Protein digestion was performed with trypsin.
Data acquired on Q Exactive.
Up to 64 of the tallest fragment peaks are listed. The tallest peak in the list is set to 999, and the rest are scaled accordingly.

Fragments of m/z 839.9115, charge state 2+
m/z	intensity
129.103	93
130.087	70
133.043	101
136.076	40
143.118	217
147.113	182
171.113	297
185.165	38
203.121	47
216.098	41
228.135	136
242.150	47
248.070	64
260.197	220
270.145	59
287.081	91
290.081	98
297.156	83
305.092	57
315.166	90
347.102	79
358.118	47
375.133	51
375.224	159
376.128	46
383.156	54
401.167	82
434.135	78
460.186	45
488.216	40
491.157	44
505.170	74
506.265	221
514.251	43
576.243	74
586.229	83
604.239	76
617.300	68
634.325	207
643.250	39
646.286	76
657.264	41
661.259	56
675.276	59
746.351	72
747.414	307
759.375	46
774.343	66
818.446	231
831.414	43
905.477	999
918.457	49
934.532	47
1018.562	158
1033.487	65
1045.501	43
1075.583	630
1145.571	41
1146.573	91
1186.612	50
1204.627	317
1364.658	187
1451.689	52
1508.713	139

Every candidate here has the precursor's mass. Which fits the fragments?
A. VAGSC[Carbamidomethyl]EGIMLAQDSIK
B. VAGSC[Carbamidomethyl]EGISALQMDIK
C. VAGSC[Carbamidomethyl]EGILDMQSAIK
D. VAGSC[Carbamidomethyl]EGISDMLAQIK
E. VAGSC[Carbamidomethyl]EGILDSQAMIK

B (VAGSC[Carbamidomethyl]EGISALQMDIK). Compare the matched b and y ions: 15 for A, 21 for B, 15 for C, 16 for D and 15 for E.

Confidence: high, 99%
Peak identities: 129.103 y1-H2O | 130.087 y1-NH3 | 133.043 imm. C(cam) | 143.118 a2 | 147.113 y1 | 171.113 b2 | 216.098 internal AGS | 228.135 b3 | 242.150 internal LQ | 248.070 internal SC[Carbamidomethyl] | 260.197 y2 | 287.081 internal GSC[Carbamidomethyl]-H2O | 290.081 internal C[Carbamidomethyl]E | 297.156 b4-H2O | 305.092 internal GSC[Carbamidomethyl] | 315.166 b4 | 347.102 internal C[Carbamidomethyl]EG | 375.133 internal QMD | 375.224 y3 | 376.128 internal AGSC[Carbamidomethyl] | 434.135 internal GSC[Carbamidomethyl]E | 460.186 internal C[Carbamidomethyl]EGI | 488.216 internal LQMD | 506.265 y4 | 576.243 a6 | 586.229 b6-H2O | 604.239 b6 | 617.300 y5-NH3 | 634.325 y5 | 643.250 b7-H2O | 661.259 b7 | 746.351 y14-NH3++ | 747.414 y6 | 774.343 b8 | 818.446 y7 | 905.477 y8 | 1018.562 y9 | 1045.501 b11 | 1075.583 y10 | 1186.612 y11-H2O | 1204.627 y11 | 1364.658 y12 | 1451.689 y13 | 1508.713 y14